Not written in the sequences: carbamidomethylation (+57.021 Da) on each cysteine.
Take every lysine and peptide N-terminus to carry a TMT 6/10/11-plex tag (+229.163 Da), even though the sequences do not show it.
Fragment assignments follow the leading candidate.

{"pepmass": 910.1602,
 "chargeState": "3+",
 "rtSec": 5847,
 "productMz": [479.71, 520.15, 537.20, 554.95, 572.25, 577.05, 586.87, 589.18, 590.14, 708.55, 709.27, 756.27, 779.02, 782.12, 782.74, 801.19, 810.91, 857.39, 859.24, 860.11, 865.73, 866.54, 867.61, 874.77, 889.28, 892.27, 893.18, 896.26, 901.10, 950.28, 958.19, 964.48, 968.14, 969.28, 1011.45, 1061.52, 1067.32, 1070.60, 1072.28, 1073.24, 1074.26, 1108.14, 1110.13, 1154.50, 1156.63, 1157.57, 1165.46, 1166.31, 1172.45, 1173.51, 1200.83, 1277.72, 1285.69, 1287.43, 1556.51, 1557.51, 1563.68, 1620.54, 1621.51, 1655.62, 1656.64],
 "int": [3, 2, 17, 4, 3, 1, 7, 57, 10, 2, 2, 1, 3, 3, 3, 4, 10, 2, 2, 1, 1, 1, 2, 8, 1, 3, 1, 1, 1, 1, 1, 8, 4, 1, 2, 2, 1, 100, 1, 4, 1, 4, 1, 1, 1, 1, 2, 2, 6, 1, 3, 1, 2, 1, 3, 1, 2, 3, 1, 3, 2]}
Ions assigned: b(18)^2 (1070.60), y(5) (589.18), b(8)^2 (537.20), y(5) isotope (590.14), b(13)^2 (810.91), b(16)^2 (964.48), b(9)^2 (586.87), b(9) (1172.45), y(7) (801.19), b(8) (1073.24), b(12)^2 (782.12), y(15) (1655.62), y(14) (1556.51), b(13) (1620.54), y(14)^2 (779.02), y(22)^2 (1200.83), b(7)^2 (479.71), b(11)^2 (708.55), y(11) (1165.46), y(15) isotope (1656.64), y(9) (1011.45), b(18)-H2O^2 (1061.52), b(14)^2 (859.24), y(11) isotope (1166.31), y(14) isotope (1557.51), b(9) isotope (1173.51), b(13) isotope (1621.51), b(8) isotope (1074.26)
Interpretation: VSVTARDDVPFFGPPLPDPAVFR [high]
Chemical formula: C125[13C]4H195N30[15N]O34
Theoretical neutral mass: 2727.4587 Da
Backbone bonds with an ion: 10 of 22
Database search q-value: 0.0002
From protein: Rap1 GTPase-activating protein 1 (Rap1gap, A2ALS5)
Protein positions: 334-356
Species: Mus musculus
Order taken from the database: S2-D7, P10-F11, P15-L16, P17-D18, P19-R23

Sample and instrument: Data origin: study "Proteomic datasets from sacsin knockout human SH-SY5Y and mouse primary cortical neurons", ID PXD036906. The sample analysed here came from Mus musculus. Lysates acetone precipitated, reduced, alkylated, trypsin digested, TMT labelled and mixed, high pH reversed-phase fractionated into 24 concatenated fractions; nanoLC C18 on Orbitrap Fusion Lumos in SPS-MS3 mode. Digestion was done with trypsin. Fragmentation technique: CID. Fragment masses are of low resolution, good to about 0.5 m/z.